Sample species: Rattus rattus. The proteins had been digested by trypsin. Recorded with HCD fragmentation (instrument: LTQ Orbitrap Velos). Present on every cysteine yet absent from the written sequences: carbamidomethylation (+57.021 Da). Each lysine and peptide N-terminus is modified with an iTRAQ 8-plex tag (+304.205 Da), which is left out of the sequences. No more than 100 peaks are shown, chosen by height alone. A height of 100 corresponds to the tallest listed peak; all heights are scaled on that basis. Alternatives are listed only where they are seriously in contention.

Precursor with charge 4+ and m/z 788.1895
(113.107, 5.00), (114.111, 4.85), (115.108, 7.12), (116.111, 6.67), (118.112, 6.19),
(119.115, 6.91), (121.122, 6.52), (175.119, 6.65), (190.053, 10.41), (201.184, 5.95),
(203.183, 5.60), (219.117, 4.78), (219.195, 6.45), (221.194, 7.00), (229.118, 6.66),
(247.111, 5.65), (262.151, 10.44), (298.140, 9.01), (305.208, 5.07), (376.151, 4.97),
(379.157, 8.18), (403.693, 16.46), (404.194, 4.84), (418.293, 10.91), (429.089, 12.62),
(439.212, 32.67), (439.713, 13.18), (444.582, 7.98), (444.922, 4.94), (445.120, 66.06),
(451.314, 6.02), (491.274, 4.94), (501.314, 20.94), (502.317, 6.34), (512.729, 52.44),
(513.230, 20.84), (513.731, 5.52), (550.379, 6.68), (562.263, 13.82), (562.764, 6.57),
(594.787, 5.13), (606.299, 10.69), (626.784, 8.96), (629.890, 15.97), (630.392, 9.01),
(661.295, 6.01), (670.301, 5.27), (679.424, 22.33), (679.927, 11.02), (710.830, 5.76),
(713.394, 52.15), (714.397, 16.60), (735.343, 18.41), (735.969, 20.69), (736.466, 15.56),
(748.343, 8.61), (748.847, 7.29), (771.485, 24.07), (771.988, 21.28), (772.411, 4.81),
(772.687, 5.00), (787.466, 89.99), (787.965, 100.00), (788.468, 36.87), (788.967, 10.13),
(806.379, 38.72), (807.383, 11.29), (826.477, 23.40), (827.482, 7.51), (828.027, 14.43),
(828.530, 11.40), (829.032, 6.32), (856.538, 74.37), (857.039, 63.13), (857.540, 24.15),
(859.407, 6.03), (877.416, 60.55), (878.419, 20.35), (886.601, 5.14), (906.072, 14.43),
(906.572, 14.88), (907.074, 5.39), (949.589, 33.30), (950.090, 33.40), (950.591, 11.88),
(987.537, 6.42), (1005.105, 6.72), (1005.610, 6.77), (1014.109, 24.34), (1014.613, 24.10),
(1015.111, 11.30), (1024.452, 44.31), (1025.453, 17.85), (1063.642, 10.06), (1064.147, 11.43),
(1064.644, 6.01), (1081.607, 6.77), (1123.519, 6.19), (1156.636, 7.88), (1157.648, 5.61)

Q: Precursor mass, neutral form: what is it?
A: 3148.729 Da = 4 × (m/z − 1.00728).

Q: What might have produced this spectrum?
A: GEDEAAM[+15.9949]VESVGLALVKLPDVLNR
Certainty: 0.99

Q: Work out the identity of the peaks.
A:
856.538: y13++
857.039: y13++ 13C
877.416: b6
713.394: y6
1024.452: b7
806.379: b5
950.090: y15++ 13C
949.589: y15++
1014.109: y16++
857.540: y13++ 13C2
1014.613: y16++ 13C
771.485: y11++
826.477: y7
679.424: y9++
771.988: y11++ 13C
501.314: y4
735.969: y10++
878.419: b6 13C
735.343: b4
1025.453: b7 13C
714.397: y6 13C
629.890: y8++
736.466: y10++ 13C
906.572: y14++ 13C
828.027: y12++
906.072: y14++
950.591: y15++ 13C2
1064.147: y17++ 13C
828.530: y12++ 13C
1015.111: y16++ 13C2
807.383: b5 13C
679.927: y9++ 13C
606.299: b3
1063.642: y17++
630.392: y8++ 13C
827.482: y7 13C
115.108: tag reporter
119.115: tag reporter
1005.610: y16-H2O++ 13C
1005.105: y16-H2O++
116.111: tag reporter
229.118: internal-VE
175.119: y1
121.122: tag reporter
502.317: y4 13C
829.032: y12++ 13C2
1123.519: b8
118.112: tag reporter
859.407: b6-H2O
1064.644: y17++ 13C2
247.111: internal-M[+15.9949]V
907.074: y14++ 13C2
305.208: tag ion
113.107: tag reporter
376.151: internal-M[+15.9949]VE
491.274: b2
114.111: tag reporter
219.117: internal-M[+15.9949]V-CO

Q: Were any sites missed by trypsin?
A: The enzyme failed to cut after K17, giving a count of 1.

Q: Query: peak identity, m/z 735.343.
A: m/z 735.343 is labelled b4, which refers to the first 4 residues (GEDE), charge 1+.